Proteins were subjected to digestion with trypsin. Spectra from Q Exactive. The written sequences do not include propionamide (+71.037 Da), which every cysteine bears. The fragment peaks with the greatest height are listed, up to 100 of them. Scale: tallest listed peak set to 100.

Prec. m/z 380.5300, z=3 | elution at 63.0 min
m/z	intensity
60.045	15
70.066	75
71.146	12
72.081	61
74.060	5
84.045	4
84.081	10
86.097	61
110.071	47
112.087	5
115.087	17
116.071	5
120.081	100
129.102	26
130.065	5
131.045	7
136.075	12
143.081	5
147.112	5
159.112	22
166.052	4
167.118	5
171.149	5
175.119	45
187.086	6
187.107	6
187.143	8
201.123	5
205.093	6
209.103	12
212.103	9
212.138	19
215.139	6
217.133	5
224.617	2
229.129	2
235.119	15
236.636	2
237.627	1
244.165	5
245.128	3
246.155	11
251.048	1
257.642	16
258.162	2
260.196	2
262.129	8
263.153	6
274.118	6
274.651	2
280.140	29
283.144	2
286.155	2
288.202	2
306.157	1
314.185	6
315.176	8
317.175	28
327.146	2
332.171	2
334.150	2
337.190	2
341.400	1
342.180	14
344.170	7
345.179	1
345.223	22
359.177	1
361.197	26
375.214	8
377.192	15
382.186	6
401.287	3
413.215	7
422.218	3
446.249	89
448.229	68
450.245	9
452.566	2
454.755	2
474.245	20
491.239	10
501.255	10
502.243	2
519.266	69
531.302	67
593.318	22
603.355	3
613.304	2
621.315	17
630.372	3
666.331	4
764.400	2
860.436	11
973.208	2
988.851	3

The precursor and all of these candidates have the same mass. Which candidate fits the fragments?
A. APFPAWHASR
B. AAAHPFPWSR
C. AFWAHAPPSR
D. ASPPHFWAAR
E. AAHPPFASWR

Answer: E

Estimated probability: 99%
Assigned peaks:
60.045 → immonium S
70.066 → immonium P
110.071 → immonium H
112.087 → immonium R-NH3
115.087 → a2+
120.081 → immonium F
143.081 → b2+
175.119 → y1+
209.103 → int. AH
217.133 → int. PF-CO
224.617 → y3++
235.119 → int. HP
237.627 → b5++
245.128 → int. PF
262.129 → b3-H2O+
274.118 → int. SW
280.140 → b3+
306.157 → int. AHP
332.171 → int. HPP
342.180 → int. PPF
344.170 → y2-NH3+
359.177 → b4-H2O+
361.197 → y2+
377.192 → b4+
413.215 → int. PPFA
446.249 → a5+
448.229 → y3+
474.245 → b5+
501.255 → y4-H2O+
502.243 → y4-NH3+
519.266 → y4+
593.318 → a6+
621.315 → b6+
666.331 → y5+
860.436 → y7+